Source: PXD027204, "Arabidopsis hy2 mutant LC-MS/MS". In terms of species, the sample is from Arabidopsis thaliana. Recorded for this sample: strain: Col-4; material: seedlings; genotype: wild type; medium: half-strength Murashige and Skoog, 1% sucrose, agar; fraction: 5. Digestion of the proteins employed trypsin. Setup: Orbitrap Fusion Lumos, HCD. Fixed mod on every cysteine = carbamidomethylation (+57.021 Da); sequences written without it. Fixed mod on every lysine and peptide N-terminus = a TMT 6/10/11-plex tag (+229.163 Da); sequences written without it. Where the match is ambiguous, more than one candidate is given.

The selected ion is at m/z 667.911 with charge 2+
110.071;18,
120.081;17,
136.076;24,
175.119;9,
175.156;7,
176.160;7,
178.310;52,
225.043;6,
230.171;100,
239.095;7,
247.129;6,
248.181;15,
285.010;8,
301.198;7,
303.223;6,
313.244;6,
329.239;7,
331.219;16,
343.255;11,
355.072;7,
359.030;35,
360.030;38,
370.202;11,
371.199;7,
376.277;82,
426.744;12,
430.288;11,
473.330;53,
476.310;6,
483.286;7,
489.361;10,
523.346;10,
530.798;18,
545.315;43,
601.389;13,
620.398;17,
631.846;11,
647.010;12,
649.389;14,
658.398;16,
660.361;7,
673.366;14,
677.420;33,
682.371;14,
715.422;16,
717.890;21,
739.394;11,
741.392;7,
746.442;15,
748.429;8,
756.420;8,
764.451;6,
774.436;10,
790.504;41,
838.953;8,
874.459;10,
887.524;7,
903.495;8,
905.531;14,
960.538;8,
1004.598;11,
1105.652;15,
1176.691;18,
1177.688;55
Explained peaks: 376.277 y1 | 523.346 y2 | 620.398 y3 | 677.420 y4 | 790.504 y5 | 905.531 y6 | 1004.598 y7 | 331.219 b1 | 430.288 b2 | 545.315 b3 | 658.398 b4 | 715.422 b5 | 887.524 y6-H2O | 303.223 a1 | 120.081 imm. F | 230.171 whole tag
Top hit: TVDLGPFK
Probability: 99%
Modified residues: only the fixed ones; Molecular formula: C57[13C]8H105N11[15N]2O16; Share of listed intensity explained: 39%; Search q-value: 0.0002; Observed mass: 1333.807 Da; Residues whose order the peaks leave open: none